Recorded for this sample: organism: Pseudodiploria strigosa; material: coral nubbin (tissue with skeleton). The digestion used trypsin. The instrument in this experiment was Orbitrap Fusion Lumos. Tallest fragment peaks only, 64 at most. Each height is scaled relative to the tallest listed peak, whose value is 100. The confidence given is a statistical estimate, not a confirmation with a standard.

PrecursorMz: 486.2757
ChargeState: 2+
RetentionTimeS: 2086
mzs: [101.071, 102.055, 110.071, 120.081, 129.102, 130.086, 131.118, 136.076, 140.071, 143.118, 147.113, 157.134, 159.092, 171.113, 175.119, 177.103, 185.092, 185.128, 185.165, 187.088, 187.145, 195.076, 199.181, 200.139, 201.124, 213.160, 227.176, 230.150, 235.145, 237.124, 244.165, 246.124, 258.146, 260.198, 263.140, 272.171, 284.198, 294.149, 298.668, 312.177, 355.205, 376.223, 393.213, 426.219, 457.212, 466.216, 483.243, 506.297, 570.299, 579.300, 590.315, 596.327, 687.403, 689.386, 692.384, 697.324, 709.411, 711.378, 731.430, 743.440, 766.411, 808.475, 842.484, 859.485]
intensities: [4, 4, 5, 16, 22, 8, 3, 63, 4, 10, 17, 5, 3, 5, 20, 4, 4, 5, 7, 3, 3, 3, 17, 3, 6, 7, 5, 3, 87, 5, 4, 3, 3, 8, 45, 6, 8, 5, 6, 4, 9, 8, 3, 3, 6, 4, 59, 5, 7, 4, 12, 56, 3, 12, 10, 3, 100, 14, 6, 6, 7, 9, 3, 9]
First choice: YVILGNHR
Match probability: 50%
Close rivals: YVIIGNHR 50%
These differ only by I and L, which have the same mass.
Annotation (top candidate):
mz,ion
175.119,y1
312.177,y2
426.219,y3
483.243,y4
596.327,y5
298.668,y5(2+)
709.411,y6
355.205,y6(2+)
808.475,y7
263.140,b2
376.223,b3
466.216,y4-NH3
579.300,y5-NH3
692.384,y6-NH3
235.145,a2
143.118,internal LG-CO
171.113,internal LG
185.165,internal VI-CO
199.181,internal IL-CO
213.160,internal VI
227.176,internal IL
284.198,internal ILG
110.071,imm. H
136.076,imm. Y